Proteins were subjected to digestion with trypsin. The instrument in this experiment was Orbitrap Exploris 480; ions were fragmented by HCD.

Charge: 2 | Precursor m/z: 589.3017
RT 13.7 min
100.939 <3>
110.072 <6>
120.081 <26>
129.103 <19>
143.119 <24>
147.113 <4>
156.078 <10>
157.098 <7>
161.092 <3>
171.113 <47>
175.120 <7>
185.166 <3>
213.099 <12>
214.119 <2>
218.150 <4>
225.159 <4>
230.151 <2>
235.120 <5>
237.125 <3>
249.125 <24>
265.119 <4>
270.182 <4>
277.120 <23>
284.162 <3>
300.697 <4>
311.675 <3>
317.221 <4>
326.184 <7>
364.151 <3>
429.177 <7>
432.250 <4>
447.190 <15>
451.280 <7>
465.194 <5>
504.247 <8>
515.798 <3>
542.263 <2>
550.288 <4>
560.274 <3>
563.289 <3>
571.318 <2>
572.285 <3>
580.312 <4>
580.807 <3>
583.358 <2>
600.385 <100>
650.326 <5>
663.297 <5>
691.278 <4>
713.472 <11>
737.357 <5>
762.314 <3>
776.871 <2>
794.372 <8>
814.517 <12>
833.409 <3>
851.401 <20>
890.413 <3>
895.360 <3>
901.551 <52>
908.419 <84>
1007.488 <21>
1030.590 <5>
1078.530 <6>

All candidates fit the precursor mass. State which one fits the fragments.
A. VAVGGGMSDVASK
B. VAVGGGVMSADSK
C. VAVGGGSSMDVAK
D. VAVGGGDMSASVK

C

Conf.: almost certain, 99%
Interpreted peaks: 129.103 y1-H2O | 143.119 a2 | 147.113 y1 | 171.113 b2 | 214.119 internal VGG | 218.150 y2 | 270.182 b3 | 317.221 y3 | 432.250 y4 | 504.247 y11++ | 563.289 y5 | 650.326 y6 | 737.357 y7 | 794.372 y8 | 851.401 y9 | 890.413 y10-H2O | 908.419 y10 | 1007.488 y11 | 1078.530 y12